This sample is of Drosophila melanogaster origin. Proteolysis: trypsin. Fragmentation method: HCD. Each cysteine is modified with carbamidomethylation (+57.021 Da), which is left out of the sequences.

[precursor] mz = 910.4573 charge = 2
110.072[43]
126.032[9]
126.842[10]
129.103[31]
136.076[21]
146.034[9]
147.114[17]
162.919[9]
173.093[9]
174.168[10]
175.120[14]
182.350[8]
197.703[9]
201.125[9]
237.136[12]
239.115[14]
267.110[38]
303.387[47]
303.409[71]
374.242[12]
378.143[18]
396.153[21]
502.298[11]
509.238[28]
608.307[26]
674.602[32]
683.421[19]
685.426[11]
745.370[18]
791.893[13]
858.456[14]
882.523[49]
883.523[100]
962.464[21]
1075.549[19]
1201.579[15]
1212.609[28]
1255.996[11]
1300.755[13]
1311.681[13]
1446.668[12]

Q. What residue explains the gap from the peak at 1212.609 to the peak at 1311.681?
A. Between the peaks lies a gap of 99.072, matching valine (V), for which the residue mass is 99.068.

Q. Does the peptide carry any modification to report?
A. Negative.

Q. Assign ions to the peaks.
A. 147.114 = y1 +K, 374.242 = y3 +NI, 962.464 = y8, 1075.549 = y9 +I, 1212.609 = y10 +H, 1311.681 = y11 +V, 267.110 = b2 +HE, 396.153 = b3 +E, 509.238 = b4 +I, 608.307 = b5 +V, 745.370 = b6 +H, 858.456 = b7 +I, 1201.579 = b10 +DDL, 1446.668 = b12 +MN, 129.103 = y1-H2O, 378.143 = b3-H2O, 239.115 = a2, 237.136 = int. VH, 110.072 = H immonium

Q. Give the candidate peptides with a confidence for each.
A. HEEIVHIDDLMNNIK
Certainty: 99%
Alternatives: none in contention

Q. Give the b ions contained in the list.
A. b2, b3, b4, b5, b6, b7, b10 and b12.